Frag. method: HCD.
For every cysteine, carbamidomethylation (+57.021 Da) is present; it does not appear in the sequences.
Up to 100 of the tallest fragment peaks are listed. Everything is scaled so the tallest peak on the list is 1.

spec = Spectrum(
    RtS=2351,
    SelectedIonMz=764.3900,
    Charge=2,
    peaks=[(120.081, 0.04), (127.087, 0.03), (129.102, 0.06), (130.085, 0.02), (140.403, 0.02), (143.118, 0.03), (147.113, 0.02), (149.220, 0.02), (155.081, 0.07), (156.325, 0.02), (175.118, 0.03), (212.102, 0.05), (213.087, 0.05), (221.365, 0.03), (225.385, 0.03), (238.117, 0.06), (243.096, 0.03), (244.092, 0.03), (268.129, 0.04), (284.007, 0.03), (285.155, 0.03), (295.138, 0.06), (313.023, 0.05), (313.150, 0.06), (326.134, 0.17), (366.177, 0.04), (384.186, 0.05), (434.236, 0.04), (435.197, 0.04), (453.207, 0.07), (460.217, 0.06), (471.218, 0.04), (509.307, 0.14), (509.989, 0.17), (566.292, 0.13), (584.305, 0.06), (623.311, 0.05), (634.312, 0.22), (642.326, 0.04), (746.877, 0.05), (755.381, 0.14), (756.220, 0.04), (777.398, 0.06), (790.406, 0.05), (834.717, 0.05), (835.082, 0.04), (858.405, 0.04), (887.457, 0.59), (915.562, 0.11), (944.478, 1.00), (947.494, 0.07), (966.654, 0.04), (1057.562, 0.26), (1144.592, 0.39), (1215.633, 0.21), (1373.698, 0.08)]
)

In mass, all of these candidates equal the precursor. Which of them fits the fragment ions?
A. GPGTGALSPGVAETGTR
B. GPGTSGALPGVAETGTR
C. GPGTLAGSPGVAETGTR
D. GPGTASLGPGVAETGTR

GPGTASLGPGVAETGTR, listed as D. b and y ions matched in the spectrum: 10 for A, 10 for B, 10 for C and 16 for D.

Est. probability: 99%
Interpreted peaks:
m/z 944.478: y10
m/z 887.457: y9
m/z 1144.592: y12
m/z 1057.562: y11
m/z 634.312: y6
m/z 1215.633: y13
m/z 755.381: precursor-H2O²⁺
m/z 566.292: b7-H2O
m/z 1373.698: y15
m/z 947.494: b12-H2O
m/z 155.081: b2
m/z 453.207: b6-H2O
m/z 584.305: b7
m/z 295.138: b4-H2O
m/z 313.150: b4
m/z 623.311: b8-H2O
m/z 790.406: y8
m/z 384.186: b5
m/z 212.102: b3
m/z 434.236: y4
m/z 366.177: b5-H2O
m/z 471.218: b6
m/z 127.087: a2
m/z 285.155: a4
m/z 175.118: y1